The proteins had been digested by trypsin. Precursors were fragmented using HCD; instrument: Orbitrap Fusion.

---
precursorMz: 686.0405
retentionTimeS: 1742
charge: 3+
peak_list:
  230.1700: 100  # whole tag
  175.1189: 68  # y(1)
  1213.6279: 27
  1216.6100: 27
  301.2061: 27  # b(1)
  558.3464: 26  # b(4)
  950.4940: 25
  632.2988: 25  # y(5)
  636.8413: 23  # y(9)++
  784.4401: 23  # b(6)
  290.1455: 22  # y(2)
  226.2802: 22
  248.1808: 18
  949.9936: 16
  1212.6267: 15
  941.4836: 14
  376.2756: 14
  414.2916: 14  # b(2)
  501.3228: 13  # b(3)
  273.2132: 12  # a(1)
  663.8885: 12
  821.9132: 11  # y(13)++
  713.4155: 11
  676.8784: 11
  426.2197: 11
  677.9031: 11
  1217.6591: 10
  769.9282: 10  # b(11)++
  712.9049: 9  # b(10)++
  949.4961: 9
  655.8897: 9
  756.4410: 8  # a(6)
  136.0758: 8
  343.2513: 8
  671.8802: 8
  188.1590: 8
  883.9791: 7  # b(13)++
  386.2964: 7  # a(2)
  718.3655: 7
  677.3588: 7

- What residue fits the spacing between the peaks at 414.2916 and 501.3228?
  Delta = 87.0312; match: serine (S) (residue mass 87.0320).

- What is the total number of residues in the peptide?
  15 amino acid residues.

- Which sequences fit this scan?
  (+229.16)-ALSGPEPAK(+229.16)DNVEDR
ID confidence: 99%